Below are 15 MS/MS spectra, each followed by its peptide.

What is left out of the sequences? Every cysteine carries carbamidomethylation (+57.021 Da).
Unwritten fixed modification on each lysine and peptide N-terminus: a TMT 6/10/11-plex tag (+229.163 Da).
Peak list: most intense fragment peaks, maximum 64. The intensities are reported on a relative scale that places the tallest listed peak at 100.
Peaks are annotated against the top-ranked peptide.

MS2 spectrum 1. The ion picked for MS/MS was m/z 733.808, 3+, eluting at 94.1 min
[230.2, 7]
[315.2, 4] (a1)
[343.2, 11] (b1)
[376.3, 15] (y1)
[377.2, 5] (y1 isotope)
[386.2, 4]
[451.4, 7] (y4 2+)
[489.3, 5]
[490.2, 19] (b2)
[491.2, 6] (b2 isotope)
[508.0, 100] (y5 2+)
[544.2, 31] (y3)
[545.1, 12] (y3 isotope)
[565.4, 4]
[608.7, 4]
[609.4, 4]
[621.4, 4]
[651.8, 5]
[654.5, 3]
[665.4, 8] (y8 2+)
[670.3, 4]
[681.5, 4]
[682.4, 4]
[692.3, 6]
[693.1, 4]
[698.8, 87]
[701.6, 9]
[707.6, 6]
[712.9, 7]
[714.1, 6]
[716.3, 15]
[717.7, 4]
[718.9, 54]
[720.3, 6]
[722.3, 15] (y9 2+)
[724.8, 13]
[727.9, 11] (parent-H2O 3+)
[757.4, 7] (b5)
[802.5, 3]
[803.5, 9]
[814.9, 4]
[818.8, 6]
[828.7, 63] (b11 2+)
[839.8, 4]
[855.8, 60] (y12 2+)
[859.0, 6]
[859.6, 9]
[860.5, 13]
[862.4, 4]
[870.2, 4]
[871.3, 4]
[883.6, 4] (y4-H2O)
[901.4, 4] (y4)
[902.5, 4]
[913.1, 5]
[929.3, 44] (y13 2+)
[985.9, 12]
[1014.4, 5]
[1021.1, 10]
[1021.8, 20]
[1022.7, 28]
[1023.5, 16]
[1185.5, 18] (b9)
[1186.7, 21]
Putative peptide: IFPGLILSDIKPAK
Probability correct: 99%
Chemical formula: C97[13C]12H182N19[15N]3O24
Bond coverage: 8 of 13
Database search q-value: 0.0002

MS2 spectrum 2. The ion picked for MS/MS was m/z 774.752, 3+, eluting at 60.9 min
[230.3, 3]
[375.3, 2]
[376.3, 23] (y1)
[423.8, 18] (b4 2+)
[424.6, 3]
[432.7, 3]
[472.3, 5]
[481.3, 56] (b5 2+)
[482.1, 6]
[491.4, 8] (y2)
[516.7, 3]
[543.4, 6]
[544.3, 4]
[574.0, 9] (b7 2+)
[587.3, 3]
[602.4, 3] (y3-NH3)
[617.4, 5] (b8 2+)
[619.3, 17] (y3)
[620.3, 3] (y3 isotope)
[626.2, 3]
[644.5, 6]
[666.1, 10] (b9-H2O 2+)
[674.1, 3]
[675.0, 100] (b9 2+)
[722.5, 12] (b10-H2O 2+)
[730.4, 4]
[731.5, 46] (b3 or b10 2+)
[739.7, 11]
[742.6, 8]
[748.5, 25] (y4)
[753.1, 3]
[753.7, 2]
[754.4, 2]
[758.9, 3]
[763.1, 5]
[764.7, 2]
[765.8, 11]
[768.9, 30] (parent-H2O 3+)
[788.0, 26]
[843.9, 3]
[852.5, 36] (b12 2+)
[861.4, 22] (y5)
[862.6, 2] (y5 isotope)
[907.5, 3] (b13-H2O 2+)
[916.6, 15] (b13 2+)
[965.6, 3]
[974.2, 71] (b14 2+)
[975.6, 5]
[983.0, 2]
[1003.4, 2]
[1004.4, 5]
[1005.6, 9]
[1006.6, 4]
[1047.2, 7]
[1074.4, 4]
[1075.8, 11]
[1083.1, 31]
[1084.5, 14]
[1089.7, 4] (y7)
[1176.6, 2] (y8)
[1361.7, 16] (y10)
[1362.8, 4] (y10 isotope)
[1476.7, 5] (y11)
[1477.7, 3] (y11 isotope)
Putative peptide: SGKDDANSDILEQDK
Probability correct: 99%
Chemical formula: C89[13C]12H167N22[15N]3O36
Bond coverage: 10 of 14
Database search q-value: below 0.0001

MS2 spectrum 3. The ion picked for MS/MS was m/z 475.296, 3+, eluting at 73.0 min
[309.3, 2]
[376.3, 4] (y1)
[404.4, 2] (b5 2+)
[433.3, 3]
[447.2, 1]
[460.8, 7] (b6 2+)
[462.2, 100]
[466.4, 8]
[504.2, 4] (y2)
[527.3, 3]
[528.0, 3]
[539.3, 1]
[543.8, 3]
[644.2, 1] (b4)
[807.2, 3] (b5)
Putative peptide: GMILYLQK
Probability correct: 90%
Chemical formula: C61[13C]8H116N12[15N]2O15S
Bond coverage: 4 of 7
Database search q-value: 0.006

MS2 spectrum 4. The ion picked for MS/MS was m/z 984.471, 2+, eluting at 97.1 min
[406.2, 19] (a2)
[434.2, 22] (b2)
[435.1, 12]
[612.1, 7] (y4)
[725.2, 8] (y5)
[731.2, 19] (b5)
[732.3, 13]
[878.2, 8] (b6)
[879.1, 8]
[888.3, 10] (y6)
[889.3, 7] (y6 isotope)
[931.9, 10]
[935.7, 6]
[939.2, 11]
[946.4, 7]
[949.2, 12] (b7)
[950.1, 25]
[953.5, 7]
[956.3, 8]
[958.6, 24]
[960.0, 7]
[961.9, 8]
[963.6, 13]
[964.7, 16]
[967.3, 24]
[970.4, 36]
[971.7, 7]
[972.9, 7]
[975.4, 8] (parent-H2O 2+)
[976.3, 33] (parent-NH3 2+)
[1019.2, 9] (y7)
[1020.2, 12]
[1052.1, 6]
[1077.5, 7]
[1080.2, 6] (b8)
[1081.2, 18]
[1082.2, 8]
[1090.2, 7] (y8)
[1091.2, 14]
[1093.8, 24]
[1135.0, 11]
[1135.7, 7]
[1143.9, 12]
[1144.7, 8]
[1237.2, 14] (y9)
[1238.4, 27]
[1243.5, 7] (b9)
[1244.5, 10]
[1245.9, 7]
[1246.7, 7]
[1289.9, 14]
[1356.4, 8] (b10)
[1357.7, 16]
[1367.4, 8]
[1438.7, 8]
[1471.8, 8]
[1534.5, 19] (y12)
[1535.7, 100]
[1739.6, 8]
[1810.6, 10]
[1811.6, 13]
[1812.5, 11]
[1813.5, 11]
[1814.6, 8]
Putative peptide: GFPAEFAMYLNYCR
Probability correct: 99%
Chemical formula: C88[13C]4H131N20[15N]O23S2
Bond coverage: 7 of 13
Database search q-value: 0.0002

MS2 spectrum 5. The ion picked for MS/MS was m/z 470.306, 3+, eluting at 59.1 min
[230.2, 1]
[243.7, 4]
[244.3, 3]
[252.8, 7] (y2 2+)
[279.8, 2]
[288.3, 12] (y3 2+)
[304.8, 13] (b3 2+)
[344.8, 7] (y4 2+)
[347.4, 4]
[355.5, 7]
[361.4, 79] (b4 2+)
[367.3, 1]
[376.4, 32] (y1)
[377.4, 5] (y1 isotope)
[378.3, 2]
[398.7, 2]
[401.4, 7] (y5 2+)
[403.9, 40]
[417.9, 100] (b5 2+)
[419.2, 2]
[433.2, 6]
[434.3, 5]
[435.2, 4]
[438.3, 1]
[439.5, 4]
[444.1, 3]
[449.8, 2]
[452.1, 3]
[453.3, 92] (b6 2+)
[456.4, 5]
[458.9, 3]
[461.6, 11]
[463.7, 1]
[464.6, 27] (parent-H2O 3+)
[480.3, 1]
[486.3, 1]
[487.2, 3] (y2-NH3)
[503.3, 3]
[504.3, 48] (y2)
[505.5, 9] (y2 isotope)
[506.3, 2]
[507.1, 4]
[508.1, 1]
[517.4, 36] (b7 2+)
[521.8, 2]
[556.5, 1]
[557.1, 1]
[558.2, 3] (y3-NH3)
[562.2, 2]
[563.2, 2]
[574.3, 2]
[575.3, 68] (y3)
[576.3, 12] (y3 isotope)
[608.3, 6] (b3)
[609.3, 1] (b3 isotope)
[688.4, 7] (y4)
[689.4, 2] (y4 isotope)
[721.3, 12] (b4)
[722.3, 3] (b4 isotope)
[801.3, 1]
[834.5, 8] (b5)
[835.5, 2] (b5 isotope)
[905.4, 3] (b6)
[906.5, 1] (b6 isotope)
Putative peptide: HLQLIAQK
Probability correct: 99%
Chemical formula: C59[13C]8H115N15[15N]2O15
Bond coverage: 5 of 7
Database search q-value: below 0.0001

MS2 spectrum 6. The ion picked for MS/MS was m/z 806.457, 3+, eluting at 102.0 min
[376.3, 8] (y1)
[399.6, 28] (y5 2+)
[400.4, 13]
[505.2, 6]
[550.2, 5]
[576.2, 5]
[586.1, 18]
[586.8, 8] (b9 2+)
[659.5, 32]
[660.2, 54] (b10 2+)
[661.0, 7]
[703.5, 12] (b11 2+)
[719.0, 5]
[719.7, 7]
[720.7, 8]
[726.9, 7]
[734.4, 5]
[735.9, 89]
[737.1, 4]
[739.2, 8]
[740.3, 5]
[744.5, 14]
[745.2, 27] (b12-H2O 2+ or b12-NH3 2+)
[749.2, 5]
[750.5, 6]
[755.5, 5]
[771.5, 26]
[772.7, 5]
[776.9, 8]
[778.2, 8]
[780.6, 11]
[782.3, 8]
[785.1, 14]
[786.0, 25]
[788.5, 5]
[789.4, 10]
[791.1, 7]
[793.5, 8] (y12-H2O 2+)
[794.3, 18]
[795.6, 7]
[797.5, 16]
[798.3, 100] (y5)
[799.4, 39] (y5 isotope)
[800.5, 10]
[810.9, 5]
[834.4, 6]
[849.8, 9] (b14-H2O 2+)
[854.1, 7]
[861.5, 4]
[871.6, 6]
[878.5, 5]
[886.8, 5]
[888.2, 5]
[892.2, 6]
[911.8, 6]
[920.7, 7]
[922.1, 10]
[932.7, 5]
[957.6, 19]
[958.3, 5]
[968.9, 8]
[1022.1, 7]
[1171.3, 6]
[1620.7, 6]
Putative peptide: SGLVVEEDLFSTLPPEVK
Probability correct: 90%
Chemical formula: C105[13C]8H183N21[15N]2O34
Bond coverage: 5 of 17
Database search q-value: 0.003

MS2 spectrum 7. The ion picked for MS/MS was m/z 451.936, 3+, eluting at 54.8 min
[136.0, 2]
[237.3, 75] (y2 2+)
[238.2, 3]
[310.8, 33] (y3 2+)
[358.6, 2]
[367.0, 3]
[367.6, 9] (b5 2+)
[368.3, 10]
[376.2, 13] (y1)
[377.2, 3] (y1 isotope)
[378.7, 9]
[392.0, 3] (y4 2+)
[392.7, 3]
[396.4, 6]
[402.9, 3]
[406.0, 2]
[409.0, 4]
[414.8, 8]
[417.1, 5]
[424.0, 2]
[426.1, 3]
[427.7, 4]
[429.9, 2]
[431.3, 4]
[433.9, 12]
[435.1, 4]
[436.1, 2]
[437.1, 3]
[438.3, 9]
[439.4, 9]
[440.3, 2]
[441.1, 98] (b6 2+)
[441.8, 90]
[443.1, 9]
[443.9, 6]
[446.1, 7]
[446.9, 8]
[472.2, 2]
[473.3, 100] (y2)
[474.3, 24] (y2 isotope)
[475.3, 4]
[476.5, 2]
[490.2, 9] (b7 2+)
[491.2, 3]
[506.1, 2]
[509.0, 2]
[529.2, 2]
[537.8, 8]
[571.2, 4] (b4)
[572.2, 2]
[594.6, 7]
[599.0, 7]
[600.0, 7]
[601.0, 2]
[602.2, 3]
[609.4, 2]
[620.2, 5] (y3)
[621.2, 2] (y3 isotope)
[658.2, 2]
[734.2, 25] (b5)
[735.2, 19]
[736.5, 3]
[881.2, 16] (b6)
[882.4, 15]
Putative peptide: NGGLYFPK
Probability correct: 95%
Chemical formula: C59[13C]8H102N12[15N]2O15
Bond coverage: 4 of 7
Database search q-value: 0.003

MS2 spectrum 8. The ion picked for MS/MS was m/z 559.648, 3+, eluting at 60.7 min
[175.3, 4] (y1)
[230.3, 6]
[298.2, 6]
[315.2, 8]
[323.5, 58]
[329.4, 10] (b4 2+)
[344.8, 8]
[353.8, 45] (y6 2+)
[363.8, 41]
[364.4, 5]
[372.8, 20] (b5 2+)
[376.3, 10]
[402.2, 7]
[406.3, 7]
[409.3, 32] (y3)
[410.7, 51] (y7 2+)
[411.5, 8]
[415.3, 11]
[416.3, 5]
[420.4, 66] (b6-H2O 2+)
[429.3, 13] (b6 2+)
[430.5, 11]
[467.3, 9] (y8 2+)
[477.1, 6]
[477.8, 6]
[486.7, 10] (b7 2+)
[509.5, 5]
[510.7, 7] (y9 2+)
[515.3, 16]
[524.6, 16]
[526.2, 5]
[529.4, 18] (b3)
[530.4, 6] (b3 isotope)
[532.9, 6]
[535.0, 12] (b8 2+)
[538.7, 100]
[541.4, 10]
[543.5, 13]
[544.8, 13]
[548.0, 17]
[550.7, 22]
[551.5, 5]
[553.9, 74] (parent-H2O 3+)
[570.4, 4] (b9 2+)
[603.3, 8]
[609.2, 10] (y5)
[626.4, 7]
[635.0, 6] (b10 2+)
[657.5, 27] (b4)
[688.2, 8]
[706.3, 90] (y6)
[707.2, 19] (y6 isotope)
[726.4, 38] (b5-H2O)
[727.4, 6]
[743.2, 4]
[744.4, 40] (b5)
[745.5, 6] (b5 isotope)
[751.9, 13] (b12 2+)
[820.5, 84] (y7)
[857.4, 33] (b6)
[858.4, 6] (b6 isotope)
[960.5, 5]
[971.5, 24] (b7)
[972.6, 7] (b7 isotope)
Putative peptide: SVLQSINPAEPHR
Probability correct: 99%
Chemical formula: C70[13C]4H122N21[15N]O22
Bond coverage: 9 of 12
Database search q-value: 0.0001

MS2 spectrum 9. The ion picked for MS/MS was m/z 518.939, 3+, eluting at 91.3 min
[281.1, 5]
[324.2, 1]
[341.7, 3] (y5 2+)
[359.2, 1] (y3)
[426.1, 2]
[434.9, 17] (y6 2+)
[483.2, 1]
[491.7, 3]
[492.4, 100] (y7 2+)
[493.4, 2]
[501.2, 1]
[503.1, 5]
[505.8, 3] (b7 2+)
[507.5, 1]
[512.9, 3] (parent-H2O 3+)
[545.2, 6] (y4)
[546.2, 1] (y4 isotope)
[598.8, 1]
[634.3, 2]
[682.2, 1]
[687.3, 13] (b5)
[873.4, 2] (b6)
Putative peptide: DVAGDWHWALR
Probability correct: 99%
Chemical formula: C69[13C]4H104N19[15N]O18
Bond coverage: 5 of 10
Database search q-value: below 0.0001

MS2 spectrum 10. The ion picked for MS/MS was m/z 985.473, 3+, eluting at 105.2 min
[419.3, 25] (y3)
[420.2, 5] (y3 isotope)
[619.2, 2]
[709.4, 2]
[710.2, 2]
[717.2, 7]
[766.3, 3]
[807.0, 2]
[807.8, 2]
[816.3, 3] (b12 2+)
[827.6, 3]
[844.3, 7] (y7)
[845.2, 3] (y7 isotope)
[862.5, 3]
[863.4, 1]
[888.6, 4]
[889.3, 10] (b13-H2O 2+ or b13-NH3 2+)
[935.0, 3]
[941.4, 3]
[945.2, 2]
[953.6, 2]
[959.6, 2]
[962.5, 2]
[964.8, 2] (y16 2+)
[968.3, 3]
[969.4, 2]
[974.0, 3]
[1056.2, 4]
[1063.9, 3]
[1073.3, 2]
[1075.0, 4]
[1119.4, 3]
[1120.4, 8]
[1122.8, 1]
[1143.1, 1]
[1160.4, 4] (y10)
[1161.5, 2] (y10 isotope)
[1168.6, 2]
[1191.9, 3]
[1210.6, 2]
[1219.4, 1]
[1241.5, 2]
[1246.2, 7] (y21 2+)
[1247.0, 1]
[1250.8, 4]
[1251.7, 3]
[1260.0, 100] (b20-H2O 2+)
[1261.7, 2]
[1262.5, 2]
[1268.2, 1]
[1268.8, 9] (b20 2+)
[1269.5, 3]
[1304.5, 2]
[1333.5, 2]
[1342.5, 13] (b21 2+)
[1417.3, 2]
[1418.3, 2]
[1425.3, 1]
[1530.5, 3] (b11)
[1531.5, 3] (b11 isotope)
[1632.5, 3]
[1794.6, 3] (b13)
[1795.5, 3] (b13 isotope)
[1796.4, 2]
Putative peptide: SFDENGFDYLLTYSDNPQTVFPR
Probability correct: 90%
Chemical formula: C132[13C]4H193N30[15N]O43
Bond coverage: 8 of 22
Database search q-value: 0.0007

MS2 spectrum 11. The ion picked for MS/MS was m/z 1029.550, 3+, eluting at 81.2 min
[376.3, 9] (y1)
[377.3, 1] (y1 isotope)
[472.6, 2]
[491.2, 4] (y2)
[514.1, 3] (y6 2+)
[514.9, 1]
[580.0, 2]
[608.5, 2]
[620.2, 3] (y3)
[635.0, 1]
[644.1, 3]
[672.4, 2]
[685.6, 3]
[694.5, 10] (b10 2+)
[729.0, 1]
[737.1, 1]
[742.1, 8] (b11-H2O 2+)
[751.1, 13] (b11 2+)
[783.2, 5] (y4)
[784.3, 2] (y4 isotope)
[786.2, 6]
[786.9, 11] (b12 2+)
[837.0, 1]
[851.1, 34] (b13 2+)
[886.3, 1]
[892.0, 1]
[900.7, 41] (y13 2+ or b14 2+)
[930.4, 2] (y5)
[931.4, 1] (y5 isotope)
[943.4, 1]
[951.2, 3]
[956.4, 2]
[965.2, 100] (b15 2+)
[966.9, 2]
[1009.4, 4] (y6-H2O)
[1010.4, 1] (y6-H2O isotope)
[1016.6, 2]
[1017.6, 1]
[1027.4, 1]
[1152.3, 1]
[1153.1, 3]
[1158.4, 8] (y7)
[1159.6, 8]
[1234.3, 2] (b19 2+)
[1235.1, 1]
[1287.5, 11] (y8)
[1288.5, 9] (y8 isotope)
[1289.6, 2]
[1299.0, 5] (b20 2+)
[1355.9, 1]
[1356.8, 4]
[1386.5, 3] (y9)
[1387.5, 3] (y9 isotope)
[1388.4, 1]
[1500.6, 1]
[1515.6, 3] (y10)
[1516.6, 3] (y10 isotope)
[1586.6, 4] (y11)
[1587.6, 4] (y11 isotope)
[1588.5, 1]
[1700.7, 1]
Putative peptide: NKLEGAGSATIAEVEMPFYEDK
Probability correct: 99%
Chemical formula: C129[13C]12H223N28[15N]3O43S
Bond coverage: 12 of 21
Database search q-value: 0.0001

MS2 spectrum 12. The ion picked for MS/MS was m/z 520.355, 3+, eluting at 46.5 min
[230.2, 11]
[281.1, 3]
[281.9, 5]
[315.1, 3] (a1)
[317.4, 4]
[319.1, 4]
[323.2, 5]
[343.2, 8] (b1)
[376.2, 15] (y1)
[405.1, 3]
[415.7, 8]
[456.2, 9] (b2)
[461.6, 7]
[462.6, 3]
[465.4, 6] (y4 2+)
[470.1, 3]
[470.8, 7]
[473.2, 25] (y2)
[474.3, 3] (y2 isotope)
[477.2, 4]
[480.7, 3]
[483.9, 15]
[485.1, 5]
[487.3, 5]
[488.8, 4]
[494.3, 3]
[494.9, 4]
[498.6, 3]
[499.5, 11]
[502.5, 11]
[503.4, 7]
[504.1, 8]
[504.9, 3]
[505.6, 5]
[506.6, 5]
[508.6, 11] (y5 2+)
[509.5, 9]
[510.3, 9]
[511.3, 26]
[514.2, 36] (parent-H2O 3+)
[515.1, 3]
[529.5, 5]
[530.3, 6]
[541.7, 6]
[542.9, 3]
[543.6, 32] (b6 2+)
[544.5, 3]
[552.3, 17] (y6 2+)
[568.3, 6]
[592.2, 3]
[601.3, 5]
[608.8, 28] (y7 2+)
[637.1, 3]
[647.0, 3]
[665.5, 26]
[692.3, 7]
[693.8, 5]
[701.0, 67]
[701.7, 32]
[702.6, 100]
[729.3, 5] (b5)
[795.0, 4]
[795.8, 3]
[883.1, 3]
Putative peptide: LLSSVKPK
Probability correct: 99%
Chemical formula: C64[13C]12H134N13[15N]3O17
Bond coverage: 7 of 7
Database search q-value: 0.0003

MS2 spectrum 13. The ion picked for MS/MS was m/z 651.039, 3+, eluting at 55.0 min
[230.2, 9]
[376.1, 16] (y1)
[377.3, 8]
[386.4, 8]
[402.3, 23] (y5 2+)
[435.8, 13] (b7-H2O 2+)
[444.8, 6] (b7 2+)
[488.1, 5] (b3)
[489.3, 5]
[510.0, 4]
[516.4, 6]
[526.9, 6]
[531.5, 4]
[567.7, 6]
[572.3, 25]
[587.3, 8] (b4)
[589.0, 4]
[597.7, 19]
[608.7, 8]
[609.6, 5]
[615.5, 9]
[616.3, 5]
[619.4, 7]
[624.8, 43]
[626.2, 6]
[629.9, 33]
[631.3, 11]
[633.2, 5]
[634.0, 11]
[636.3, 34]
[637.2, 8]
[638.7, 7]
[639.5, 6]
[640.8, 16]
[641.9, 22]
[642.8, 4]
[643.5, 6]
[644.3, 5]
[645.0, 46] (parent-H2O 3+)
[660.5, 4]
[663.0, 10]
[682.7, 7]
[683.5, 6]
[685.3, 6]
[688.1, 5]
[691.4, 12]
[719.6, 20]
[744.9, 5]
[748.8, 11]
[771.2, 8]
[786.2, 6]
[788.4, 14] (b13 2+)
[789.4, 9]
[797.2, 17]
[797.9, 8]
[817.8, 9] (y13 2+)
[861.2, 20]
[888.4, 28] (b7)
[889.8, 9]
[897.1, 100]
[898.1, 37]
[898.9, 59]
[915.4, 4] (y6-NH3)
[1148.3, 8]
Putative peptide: SGNVTTVMETIGRK
Probability correct: 99%
Chemical formula: C77[13C]8H149N21[15N]2O26S
Bond coverage: 6 of 13
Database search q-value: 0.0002

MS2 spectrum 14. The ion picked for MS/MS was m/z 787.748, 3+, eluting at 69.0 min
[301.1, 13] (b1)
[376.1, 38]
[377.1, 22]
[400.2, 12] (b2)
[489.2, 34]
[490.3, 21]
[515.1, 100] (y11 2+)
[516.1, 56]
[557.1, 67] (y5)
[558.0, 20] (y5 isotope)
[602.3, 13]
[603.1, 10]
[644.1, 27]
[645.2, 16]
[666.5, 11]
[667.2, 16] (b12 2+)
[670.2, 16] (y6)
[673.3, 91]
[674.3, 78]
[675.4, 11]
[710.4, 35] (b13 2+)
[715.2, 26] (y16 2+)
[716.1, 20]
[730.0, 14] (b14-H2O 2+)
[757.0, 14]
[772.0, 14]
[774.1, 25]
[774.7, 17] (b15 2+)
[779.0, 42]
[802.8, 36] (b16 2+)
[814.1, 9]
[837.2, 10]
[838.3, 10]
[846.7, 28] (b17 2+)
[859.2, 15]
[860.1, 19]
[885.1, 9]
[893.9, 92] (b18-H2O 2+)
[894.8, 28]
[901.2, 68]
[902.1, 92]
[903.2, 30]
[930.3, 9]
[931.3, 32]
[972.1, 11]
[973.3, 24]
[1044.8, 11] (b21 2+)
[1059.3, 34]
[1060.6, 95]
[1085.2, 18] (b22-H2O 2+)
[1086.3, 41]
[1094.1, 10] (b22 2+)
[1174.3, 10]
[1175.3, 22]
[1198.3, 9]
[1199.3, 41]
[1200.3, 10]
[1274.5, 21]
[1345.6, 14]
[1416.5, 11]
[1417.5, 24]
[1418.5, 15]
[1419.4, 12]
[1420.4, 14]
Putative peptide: AVVFETGEAGAASGAGSLPGEVR
Probability correct: 90%
Chemical formula: C99[13C]4H166N27[15N]O35
Bond coverage: 11 of 22
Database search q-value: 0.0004

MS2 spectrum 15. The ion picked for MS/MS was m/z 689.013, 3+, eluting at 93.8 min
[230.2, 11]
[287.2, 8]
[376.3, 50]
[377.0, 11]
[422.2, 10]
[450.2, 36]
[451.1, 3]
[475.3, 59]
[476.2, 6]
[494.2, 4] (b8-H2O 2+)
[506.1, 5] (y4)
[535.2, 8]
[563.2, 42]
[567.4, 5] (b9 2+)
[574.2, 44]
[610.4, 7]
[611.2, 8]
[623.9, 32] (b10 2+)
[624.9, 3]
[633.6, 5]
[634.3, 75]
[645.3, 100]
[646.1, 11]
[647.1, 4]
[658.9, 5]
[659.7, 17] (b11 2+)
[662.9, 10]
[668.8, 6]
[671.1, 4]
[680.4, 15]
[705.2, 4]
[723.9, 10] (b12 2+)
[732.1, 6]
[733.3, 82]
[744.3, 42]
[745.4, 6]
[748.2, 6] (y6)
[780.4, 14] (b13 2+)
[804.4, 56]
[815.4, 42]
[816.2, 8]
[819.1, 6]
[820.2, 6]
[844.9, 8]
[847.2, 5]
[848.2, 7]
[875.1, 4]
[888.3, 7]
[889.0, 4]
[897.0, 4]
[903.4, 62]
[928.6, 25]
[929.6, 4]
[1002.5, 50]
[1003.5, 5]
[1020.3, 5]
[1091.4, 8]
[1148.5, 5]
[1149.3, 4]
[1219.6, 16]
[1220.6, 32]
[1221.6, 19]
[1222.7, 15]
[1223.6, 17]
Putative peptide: ESNSSLTGQLAELESDR
Probability correct: 90%
Chemical formula: C81[13C]4H142N23[15N]O35
Bond coverage: 5 of 16
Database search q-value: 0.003

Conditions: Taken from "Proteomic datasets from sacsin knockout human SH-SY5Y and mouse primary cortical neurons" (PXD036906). Organism of origin: Mus musculus. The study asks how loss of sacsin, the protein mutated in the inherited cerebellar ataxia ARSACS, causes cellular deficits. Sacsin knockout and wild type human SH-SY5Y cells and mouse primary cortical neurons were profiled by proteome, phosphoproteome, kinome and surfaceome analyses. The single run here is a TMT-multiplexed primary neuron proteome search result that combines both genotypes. Protein cleavage by trypsin. Fragmentation was carried out by CID. Fragments were measured at unit resolution, so match them within 0.5 m/z.